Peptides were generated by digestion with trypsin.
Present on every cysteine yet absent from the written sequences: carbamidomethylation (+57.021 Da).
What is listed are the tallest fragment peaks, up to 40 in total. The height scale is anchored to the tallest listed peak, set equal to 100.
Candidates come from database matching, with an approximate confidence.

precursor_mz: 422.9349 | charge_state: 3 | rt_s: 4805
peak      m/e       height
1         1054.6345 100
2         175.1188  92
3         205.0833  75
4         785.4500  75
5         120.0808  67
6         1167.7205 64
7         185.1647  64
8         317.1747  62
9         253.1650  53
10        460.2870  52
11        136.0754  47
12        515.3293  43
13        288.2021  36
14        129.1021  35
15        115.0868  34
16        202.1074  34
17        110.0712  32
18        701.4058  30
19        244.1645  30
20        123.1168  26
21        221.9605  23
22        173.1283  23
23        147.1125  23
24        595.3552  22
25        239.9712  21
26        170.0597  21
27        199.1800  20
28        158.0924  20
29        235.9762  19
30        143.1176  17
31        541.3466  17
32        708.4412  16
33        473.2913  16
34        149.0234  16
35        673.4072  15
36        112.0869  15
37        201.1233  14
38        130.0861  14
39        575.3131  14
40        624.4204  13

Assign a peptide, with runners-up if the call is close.
* VIIRPIDVSVR	0.99

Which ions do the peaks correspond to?
175.12 is y1, 460.29 is y4, 575.31 is y5, 785.45 is y7, 1054.63 is y9, 1167.72 is y10, 158.09 is y1-NH3, 185.16 is a2, 112.09 is imm(R-NH3)